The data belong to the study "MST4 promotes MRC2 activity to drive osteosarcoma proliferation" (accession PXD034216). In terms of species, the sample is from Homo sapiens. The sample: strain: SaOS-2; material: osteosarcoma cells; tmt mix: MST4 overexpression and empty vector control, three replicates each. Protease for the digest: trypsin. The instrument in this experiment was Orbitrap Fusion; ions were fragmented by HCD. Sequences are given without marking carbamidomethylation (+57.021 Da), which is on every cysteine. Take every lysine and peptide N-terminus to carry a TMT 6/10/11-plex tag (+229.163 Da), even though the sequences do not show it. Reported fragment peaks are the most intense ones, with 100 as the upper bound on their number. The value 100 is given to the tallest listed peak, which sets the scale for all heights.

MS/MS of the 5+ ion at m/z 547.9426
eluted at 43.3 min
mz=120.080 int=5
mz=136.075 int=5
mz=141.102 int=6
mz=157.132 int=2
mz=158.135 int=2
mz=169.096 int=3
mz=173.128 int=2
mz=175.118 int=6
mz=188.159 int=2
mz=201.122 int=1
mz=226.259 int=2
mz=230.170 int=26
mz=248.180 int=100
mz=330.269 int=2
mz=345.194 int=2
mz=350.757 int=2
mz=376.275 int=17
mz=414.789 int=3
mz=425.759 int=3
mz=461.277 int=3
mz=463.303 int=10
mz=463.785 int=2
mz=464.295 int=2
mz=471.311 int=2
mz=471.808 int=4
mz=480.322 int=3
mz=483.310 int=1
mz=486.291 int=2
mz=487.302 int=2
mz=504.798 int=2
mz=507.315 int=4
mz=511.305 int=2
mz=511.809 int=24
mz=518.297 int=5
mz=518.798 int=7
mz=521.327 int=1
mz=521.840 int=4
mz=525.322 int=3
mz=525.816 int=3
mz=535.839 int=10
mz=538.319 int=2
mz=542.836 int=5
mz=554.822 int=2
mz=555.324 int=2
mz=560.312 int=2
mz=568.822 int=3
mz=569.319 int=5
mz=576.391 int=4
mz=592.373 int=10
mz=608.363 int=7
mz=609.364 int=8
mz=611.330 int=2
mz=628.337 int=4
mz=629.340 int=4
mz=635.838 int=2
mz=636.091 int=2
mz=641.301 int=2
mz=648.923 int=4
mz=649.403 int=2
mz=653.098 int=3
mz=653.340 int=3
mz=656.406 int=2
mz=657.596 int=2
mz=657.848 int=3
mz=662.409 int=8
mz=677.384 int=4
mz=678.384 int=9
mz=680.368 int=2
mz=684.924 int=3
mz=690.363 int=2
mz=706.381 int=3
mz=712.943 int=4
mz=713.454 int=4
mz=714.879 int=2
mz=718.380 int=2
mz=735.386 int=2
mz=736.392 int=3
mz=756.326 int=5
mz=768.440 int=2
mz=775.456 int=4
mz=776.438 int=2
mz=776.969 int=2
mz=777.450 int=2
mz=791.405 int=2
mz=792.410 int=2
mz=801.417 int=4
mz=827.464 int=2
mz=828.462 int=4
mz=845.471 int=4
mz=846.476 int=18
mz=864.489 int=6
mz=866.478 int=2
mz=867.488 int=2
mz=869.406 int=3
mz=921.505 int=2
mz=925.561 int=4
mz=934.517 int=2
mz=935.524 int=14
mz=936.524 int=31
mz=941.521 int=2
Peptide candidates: {"KLQNQLQGAIVIERPNVK": 0.90}
PTMs: only the fixed ones
Elemental formula: C114[13C]12H218N31[15N]3O32
Protein: Vacuolar protein sorting-associated protein 4B (VPS4B, O75351)
Measured neutral mass: 2734.677 Da
Matched peaks:
230.17 → intact tag
350.76 → b2^2
376.28 → y1
414.79 → b3^2
463.30 → b4-NH3^2
471.81 → b4^2
486.29 → y6^2
535.84 → b5^2
542.84 → y7^2
592.37 → b6^2
648.92 → y9^2
656.41 → b7^2
684.92 → b8^2
712.94 → y11^2
776.97 → b10^2